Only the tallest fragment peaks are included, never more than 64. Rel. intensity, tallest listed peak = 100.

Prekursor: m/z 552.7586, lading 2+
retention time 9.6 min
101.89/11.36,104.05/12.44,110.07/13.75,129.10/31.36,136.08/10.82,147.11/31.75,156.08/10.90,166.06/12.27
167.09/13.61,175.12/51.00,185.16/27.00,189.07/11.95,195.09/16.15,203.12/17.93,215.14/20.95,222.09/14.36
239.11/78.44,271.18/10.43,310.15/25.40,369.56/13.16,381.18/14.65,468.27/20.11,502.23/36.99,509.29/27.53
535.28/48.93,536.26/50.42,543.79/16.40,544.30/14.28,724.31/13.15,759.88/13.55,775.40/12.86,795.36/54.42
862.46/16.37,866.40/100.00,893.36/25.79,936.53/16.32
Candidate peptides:
1) THAAFSDAER, 0.99
Mods: none; Elemental formula: C46H69N15O17; Theoretical neutral mass: 1103.4996 Da; Error: +2.8 ppm; Intensity explained: 42%; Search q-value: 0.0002; Source protein: Carboxymuconolactone decarboxylase (Celly_1191, F0RG53); Position in protein: 107-116
Interpreted peaks:
- Imm-H, 110.07
- y1, 175.12
- b2, 239.11
- b3, 310.15
- b4, 381.18
- y9²⁺, 502.23
- y6, 724.31
- y7, 795.36
- y8, 866.40

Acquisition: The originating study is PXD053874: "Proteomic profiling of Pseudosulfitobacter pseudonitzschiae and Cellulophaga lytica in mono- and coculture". Species listed for the study: Cellulophaga lytica and Pseudosulfitobacter pseudonitzschiae. Sample details: material: cells from agar colonies; medium: RMAR agar (1.2% agar). For digestion, trypsin was used. MS/MS on Orbitrap Exploris 480, fragmentation by HCD.